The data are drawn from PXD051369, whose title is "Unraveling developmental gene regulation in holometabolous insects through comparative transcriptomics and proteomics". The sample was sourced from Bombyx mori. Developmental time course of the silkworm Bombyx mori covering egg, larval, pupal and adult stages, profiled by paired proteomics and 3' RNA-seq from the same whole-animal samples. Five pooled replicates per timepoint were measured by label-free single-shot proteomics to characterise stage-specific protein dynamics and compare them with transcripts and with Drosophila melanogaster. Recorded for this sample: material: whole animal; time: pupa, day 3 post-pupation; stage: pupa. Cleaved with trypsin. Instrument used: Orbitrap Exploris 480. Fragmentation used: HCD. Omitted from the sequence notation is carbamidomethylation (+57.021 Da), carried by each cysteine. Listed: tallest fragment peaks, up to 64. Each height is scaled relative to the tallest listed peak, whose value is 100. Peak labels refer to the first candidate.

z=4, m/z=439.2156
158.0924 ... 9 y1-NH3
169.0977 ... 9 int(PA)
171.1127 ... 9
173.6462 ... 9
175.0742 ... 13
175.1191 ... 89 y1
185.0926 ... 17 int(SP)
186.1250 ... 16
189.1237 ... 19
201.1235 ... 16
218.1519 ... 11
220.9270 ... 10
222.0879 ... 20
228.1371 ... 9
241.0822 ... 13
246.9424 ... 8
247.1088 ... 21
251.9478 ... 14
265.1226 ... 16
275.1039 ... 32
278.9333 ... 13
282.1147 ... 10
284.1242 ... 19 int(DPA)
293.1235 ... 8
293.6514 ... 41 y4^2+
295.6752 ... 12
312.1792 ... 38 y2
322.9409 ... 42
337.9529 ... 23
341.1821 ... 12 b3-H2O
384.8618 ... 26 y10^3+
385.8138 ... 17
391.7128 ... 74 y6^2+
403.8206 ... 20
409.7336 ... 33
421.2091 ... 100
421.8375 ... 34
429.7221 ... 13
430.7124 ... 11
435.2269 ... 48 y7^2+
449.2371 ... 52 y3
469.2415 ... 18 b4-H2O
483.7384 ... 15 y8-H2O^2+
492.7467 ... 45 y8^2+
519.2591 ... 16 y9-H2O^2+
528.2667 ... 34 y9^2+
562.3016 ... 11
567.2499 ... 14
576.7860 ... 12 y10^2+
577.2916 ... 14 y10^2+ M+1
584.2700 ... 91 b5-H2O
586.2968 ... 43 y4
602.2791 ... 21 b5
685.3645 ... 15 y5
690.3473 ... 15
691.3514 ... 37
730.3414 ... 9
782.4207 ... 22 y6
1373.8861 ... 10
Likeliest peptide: ETKQDPADSPVHHHR
Assignment confidence: very high
Formula: C73H112N26O25 | Theoretical neutral mass: 1752.8292 Da | Precursor mass error: +2.3 ppm | Bonds covered: 10 of 14 | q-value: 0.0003 | Order taken from the database: E1-D5